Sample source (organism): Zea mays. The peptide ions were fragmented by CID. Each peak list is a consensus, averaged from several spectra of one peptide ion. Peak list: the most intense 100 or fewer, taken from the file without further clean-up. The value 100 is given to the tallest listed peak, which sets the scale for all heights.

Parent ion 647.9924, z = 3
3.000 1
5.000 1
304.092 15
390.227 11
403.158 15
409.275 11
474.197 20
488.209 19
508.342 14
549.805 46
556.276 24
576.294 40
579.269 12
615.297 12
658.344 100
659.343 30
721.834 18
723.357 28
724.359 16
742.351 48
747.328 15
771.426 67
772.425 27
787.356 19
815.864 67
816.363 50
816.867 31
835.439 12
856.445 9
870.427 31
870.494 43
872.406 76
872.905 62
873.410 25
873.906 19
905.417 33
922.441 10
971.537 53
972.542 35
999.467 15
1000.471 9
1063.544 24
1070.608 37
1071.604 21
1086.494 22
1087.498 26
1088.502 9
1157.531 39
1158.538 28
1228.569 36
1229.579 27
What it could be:
- VVIGMDVAASEFFGEKDK	firm, 99%
Mods: none
Molecular formula: C87H136N20O28S
Cleavages seen: 12 of 17
From protein: Enolase 1 (ENO1, P26301)
Residues: 246-263
Fragment annotation: 872.406 (y16++), 815.864 (y15++), 872.905 (y16++ iso1), 816.363 (y15++ iso1), 576.294 (y5), 1157.531 (y10), 1228.569 (y11), 816.867 (y15++ iso2), 870.427 (y7), 723.357 (y6), 1158.538 (y10 iso1), 1229.579 (y11 iso1), 1087.498 (y9 iso1), 873.410 (y16++ iso2), 1086.494 (y9), 873.906 (y16++ iso3), 787.356 (y14++), 721.834 (y13++), 724.359 (y6 iso1), 999.467 (y8), 304.092 (int. GMD), 403.158 (int. GMDV), 579.269 (y10++), 390.227 (y3), 856.445 (b9), 1000.471 (y8 iso1), 1088.502 (y9 iso2)